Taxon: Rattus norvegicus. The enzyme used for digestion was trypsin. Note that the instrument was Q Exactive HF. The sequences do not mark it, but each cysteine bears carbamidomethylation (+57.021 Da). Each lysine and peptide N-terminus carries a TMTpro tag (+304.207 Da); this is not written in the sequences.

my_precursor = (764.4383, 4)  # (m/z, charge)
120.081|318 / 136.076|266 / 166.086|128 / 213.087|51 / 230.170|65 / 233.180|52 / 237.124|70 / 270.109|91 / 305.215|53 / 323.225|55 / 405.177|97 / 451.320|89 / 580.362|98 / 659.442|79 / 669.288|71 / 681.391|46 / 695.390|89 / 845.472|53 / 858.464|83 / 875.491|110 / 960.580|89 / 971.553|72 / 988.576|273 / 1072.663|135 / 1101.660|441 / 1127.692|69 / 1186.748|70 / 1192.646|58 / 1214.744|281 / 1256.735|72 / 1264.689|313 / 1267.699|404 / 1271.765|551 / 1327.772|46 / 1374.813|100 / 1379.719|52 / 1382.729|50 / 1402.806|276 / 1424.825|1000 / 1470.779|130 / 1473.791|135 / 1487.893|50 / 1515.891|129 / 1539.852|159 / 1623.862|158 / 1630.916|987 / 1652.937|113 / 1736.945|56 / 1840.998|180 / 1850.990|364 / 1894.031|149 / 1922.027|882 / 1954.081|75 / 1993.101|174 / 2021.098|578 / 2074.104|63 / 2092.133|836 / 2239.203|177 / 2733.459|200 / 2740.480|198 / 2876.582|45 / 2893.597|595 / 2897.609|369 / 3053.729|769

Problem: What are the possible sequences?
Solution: DRDLAILLGMLDPAEKDEK
Estimated confidence: very high, 99%

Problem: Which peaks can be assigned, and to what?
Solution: y7 (1424.825); b12 (1630.916); b9 (1271.765); b7 (1101.660); b8 (1214.744); b10 (1402.806); b6 (988.576); y11 (1840.998); y8 (1539.852); b11 (1515.891); y9 (1652.937); b5 (875.491); a10 (1374.813); y2 (580.362); a6 (960.580); y3 (695.390); y1 (451.320); b5-NH3 (858.464); y12 (1954.081); b6-NH3 (971.553); y5 (1256.735); a8 (1186.748); y4 (1127.692); intact tag (305.215); int PAEKD (845.472); a11 (1487.893); y6 (1327.772)